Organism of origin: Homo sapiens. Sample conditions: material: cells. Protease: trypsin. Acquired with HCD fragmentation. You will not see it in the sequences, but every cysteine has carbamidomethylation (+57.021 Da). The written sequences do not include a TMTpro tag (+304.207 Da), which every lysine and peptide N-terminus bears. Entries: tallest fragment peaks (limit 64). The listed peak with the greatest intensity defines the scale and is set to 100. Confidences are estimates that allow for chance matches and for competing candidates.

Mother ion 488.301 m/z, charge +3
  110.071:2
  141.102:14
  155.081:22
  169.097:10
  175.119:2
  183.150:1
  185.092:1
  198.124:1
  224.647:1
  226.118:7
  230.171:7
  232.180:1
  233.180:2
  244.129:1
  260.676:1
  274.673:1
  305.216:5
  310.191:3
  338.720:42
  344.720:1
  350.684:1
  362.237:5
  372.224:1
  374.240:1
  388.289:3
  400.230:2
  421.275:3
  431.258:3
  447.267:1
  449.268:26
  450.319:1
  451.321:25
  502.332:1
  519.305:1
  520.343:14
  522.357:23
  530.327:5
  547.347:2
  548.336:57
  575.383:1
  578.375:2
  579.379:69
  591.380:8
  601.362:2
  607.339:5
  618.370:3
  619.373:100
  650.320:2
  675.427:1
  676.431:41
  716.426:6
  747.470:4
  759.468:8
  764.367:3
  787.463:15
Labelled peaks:
451.321 → y(1)
522.357 → y(2)
579.379 → y(3)
676.431 → y(4)
338.720 → y(4)++
747.470 → y(5)
374.240 → y(5)++
362.237 → b(1)
449.268 → b(2)
548.336 → b(3)
619.373 → b(4)
716.426 → b(5)
787.463 → b(6)
431.258 → b(2)-H2O
530.327 → b(3)-H2O
601.362 → b(4)-H2O
421.275 → a(2)
520.343 → a(3)
591.380 → a(4)
759.468 → a(6)
141.102 → internal-AP-CO
155.081 → internal-PG
169.097 → internal-AP
226.118 → internal-APG
305.216 → intact tag
ID: GSVAPAPGAK
How sure: 0.99
Elemental formula: C53[13C]14H113N13[15N]4O18; Share of listed intensity explained: 90%; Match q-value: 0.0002; Residues whose order the peaks leave open: none